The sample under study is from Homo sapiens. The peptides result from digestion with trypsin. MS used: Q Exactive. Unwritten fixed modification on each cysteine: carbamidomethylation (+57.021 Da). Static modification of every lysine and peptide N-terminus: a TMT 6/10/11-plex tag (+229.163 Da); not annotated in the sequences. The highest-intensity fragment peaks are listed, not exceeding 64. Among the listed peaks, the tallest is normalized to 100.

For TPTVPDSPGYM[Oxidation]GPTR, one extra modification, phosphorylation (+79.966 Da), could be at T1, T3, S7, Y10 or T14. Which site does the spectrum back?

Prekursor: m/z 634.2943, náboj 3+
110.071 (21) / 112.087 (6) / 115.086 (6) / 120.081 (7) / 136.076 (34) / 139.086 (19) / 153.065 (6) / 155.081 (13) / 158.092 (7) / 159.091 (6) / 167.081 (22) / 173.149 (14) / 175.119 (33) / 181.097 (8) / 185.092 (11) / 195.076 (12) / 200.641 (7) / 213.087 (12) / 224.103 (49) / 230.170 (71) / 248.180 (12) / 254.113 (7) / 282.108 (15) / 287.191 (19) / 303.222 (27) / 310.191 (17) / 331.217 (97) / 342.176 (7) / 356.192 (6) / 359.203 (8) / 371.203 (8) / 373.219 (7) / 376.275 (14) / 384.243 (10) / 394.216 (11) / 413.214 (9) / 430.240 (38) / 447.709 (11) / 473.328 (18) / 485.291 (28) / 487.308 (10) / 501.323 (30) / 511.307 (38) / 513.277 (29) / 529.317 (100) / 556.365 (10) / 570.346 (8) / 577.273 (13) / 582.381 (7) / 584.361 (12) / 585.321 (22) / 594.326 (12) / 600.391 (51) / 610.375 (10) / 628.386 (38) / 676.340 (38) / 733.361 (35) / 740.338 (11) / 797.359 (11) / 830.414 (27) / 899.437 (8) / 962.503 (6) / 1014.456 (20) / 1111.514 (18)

When tested against y8²⁺ at 447.709, y6 at 740.338 and y7 at 797.359, the placement at S7 holds and the placement at Y10 does not. What is seen for b3 at 529.317 and b4 at 628.386 fits S7 and does not fit T3. The fragment evidence, b1 at 331.217, b3 at 529.317 and b4 at 628.386, agrees with S7 but not with T1. It is on S7, making the peptide TPTVPDS[Phospho]PGYM[Oxidation]GPTR.

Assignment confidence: very strong, 99%
Fragment assignments:
112.087 → Imm-R-NH3
136.076 → Imm-Y
155.081 → internal PG
158.092 → y1-NH3
175.119 → y1
185.092 → internal PD-CO
213.087 → internal PD
230.170 → tag ion
303.222 → a1
331.217 → b1
356.192 → y3-NH3
373.219 → y3
413.214 → y4-NH3
430.240 → y4
447.709 → y8²⁺
501.323 → a3
511.307 → b3-H2O
513.277 → y5-CH4SO
529.317 → b3
577.273 → y5
600.391 → a4
610.375 → b4-H2O
628.386 → b4
676.340 → y6-CH4SO
733.361 → y7-CH4SO
740.338 → y6
797.359 → y7
830.414 → y8-CH4SO